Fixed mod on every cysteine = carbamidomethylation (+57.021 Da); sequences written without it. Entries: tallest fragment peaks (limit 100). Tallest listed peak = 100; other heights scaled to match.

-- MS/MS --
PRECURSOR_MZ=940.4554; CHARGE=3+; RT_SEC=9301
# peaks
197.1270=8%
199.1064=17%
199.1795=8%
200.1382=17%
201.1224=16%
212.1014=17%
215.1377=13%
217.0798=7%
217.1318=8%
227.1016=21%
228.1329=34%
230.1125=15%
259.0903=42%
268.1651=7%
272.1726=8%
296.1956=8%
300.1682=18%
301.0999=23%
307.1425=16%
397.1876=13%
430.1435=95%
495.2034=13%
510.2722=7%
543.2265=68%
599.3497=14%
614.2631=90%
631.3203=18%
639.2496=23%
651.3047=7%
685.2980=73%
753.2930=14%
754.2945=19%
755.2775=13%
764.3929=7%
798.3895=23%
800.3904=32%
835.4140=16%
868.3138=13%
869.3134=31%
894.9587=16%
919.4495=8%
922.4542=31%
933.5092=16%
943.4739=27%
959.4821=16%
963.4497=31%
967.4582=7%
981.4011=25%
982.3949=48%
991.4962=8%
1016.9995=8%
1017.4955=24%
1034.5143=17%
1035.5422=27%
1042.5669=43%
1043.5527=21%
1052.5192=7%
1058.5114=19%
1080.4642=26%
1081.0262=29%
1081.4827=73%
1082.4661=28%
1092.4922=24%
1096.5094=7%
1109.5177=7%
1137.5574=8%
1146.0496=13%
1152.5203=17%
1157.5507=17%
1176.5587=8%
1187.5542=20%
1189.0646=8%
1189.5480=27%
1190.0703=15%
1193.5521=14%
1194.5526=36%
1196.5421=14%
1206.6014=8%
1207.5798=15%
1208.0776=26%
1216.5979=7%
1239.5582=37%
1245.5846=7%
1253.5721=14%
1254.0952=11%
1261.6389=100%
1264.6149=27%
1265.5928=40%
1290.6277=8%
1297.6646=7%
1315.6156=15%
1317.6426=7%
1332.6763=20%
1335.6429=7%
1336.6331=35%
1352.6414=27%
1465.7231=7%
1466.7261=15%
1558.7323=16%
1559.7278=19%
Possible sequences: {"RLSLESEGAN[+0.9840]EGATAAPELSALEEAFR": "probable, 90%"}
Modifications: deamidation on N10; Formula: C119H191N33O46; Calculated mass: 2818.3621 Da; Intensity explained: 17%; Cleavages seen: 11 of 26; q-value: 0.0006; From protein: Tubulin polymerization-promoting protein (Tppp, Q7TQD2); Location: 29-55; Measured neutral mass: 2818.344 Da
Marked peaks:
651.30 y5
764.39 y6
922.45 y8
1035.54 y9
1261.64 y11
631.32 y11 2+
1332.68 y12
599.35 b5
943.47 b9
1058.51 b10
1187.55 b11
1315.62 b13
1558.73 b16
798.39 b7-NH3
1559.73 b16 M+1

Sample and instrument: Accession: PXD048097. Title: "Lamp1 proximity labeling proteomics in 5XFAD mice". Source species: Mus musculus. The sample: treatment: proximity labeling with Lamp1 bait. Protein digestion was performed with trypsin. Precursors were fragmented using HCD; instrument: Q Exactive.